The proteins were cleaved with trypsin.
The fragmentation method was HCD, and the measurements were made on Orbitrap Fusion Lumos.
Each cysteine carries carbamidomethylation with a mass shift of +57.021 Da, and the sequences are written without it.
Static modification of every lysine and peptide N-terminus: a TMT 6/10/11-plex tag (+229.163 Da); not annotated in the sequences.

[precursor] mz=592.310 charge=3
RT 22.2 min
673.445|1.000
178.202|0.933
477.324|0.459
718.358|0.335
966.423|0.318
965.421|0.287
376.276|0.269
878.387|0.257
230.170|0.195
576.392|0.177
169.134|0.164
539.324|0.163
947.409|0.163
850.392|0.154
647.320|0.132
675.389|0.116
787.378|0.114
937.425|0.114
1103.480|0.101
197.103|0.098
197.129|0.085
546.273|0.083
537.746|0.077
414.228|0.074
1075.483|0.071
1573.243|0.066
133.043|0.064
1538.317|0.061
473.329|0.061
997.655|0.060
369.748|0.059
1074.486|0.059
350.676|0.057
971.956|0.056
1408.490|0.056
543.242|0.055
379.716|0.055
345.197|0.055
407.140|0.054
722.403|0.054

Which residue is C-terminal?
K (lysine).

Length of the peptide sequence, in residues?
Number of residues: 12.

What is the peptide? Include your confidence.
DNSTACSHPVTK - very strong, 99%

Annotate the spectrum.
y1 (376.276) | y2 (477.324) | y3 (576.392) | y4 (673.445) | b1 (345.197) | b3 (546.273) | b4 (647.320) | b5 (718.358) | b6 (878.387) | b7 (965.421) | b7-H2O (947.409) | a6 (850.392) | a7 (937.425) | int PV-CO (169.134) | int PV (197.129) | immonium C(cam) (133.043) | cleaved tag (230.170) | b7 13C (966.423)

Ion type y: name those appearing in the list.
y1, y2, y3 and y4.